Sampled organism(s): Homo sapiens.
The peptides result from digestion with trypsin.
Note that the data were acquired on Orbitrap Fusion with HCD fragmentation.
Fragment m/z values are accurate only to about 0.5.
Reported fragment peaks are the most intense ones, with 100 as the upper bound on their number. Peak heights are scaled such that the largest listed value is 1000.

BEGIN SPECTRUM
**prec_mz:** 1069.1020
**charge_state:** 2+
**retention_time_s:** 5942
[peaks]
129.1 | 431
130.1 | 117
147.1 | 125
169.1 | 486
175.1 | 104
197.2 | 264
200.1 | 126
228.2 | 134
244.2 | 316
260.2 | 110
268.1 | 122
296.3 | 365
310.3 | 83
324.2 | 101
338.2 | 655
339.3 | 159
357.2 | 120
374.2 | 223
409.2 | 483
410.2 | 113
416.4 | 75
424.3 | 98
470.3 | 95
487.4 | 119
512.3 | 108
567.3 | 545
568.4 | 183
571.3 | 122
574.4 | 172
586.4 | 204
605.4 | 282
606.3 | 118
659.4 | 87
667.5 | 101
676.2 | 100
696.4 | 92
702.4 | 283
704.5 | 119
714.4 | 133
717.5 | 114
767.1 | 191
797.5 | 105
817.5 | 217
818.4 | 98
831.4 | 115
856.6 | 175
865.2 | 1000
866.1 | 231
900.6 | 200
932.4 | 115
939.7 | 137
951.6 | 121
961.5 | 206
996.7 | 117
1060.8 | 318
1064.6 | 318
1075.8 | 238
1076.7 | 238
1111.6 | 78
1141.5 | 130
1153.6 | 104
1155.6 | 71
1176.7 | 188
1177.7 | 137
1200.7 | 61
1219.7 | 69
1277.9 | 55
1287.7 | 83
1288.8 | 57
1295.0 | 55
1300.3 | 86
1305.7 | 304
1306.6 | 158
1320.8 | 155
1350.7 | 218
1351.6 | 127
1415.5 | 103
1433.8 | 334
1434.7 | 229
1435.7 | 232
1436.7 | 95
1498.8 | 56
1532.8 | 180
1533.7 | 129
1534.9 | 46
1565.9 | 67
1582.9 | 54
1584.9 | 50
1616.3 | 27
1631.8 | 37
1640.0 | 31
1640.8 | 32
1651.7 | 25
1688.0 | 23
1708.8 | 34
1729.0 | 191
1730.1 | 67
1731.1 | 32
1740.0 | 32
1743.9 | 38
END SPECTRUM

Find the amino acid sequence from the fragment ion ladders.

The precursor m/z of 1069.1020 at charge 2+ translates to a neutral mass of 2136.189 Da.

y-ion ladder, read starting at the C-terminus, from H2O plus a proton (19.018):
y1 147.1: +128.1 = K/Q
y2 260.2: +113.1 = L/I
y3 374.2: +114.0 = N
y4 487.4: +113.2 = L/I
y5 574.4: +87.0 = S
y6 702.4: +128.0 = K/Q
y7 817.5: +115.1 = D
y8 932.4: +114.9 = D
y10 1176.7: +244.3 = a gap, perhaps D + E, or F + P, or L/I + M, or M(+15.99) + P
y11 1305.7: +129.0 = E
y12 1433.8: +128.1 = K/Q
y13 1532.8: +99.0 = V
y14 1631.8: +99.0 = V
y15 1729.0: +97.2 = P
Beyond the last y ion, up to the whole peptide (MH+): 408.2 = residues not identified by this step

b series (read from the N-terminus; start 1.007, a proton):
b ion 338.2: +337.2 = residues not identified by this step
b ion 409.2: +71.0 = A
b ion 605.4: +196.2 = a gap, perhaps P + V
b ion 704.5: +99.1 = V
b ion 961.5: +257.0 = a gap, perhaps A + W, or E + K/Q, or R + T
b ion 1320.8: +359.3 = residues not identified by this step
b ion 1435.7: +114.9 = D

From these steps alone: <gap 337.2>APVV(K/Q)E<gap 244.3>DD(K/Q)SLNL(K/Q). Read L as L or I.

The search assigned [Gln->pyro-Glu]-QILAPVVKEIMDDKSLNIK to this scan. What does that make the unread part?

- [Gln->pyro-Glu]-QIL: calculated 337.200, observed 337.2
- IM: calculated 244.125, observed 244.3
Whole peptide: calculated 2136.186 Da, measured 2136.189.

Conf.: very high
Fragment ions:
| m/z | ion |
|---|---|
| 129.1 | y1-H2O |
| 147.1 | y1 |
| 197.2 | a2 |
| 260.2 | y2 |
| 310.3 | a3 |
| 338.2 | b3 |
| 357.2 | y3-NH3 |
| 374.2 | y3 |
| 409.2 | b4 |
| 410.2 | b4 isotope |
| 470.3 | y4-NH3 |
| 487.4 | y4 |
| 574.4 | y5 |
| 605.4 | b6 |
| 606.3 | b6 isotope |
| 702.4 | y6 |
| 704.5 | b7 |
| 717.5 | y12^2 |
| 767.1 | y13^2 |
| 817.5 | y7 |
| 818.4 | y7 isotope |
| 865.2 | y15^2 |
| 900.6 | y16^2 |
| 932.4 | y8 |
| 939.7 | b17^2 |
| 961.5 | b9 |
| 1176.7 | y10 |
| 1177.7 | y10 isotope |
| 1287.7 | y11-H2O |
| 1288.8 | y11-H2O isotope |
| 1305.7 | y11 |
| 1306.6 | y11 isotope |
| 1320.8 | b12 |
| 1433.8 | y12 |
| 1434.7 | y12 isotope |
| 1435.7 | b13 |
| 1436.7 | b13 isotope |
| 1532.8 | y13 |
| 1533.7 | y13 isotope |
| 1631.8 | y14 |
| 1729.0 | y15 |
| 1730.1 | y15 isotope |